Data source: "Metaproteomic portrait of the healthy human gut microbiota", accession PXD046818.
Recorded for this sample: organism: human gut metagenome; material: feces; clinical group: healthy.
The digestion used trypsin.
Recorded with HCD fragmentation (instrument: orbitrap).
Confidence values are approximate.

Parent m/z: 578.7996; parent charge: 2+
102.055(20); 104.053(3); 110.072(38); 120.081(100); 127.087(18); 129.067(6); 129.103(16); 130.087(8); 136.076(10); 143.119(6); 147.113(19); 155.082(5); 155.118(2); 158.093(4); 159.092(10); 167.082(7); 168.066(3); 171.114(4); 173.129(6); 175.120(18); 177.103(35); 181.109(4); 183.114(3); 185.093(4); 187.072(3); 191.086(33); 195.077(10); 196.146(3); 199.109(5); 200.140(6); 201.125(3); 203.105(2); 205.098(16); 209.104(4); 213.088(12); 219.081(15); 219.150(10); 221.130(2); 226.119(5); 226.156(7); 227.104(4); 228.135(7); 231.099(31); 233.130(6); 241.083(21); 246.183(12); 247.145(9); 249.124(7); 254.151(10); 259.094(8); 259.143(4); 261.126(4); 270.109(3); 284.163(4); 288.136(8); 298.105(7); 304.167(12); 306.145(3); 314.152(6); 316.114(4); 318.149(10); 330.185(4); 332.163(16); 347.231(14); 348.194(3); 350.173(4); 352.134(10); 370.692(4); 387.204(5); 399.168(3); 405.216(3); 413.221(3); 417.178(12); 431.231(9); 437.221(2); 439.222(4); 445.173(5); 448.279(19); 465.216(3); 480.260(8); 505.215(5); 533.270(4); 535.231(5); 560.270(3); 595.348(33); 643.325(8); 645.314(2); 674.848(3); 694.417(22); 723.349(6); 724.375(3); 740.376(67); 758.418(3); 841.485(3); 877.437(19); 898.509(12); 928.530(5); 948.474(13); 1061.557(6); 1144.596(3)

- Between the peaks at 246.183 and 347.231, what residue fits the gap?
  For a gap of 101.048, the match is threonine (T), with residue mass 101.048.

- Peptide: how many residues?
  A total of 10 residues.

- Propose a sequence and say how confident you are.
  EEGFVFTTVK (0.99)

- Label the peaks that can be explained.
  102.055: a1, 120.081: F immonium, 129.103: y1-H2O, 130.087: y1-NH3, 147.113: y1, 231.099: a2, 241.083: b2-H2O, 246.183: y2, 259.094: b2, 298.105: b3-H2O, 304.167: internal GFV, 316.114: b3, 330.185: internal VFT-H2O, 332.163: internal FTT-H2O, 347.231: y3, 348.194: internal VFT, 350.173: internal FTT, 445.173: b4-H2O, 448.279: y4, 595.348: y5, 694.417: y6, 841.485: y7, 898.509: y8

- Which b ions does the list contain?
  b2 and b3.

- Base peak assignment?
  The identity of the m/z 120.081 peak is F immonium: the immonium ion of phenylalanine.